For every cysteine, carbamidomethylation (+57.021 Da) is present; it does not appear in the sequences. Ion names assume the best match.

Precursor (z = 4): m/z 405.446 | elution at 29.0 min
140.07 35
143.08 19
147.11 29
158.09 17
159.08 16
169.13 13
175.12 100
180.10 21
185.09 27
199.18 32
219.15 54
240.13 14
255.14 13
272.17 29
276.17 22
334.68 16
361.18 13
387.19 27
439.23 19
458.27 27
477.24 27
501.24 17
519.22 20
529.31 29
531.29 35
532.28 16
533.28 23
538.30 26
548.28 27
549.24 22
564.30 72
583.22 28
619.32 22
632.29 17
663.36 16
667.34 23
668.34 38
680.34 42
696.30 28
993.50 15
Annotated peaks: y1-NH3 (158.09) | b2 (159.08) | y1 (175.12) | y2-NH3 (255.14) | y2 (272.17) | y4 (458.27) | y5 (529.31) | y9 (993.50)
Matches:
  TGGDASHPTEHASVPR (confidence 90%)
Modifications: none; Intensity explained: 23%

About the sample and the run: Sample from Rattus norvegicus. Sample details: strain: Sprague-Dawley; material: liver; treatment: disulfiram; dose: 100 mg/kg body weight; medium: standard diet; time: 12 weeks. Cleaved with trypsin. The measurements used Q Exactive as the mass spectrometer and HCD for fragmentation.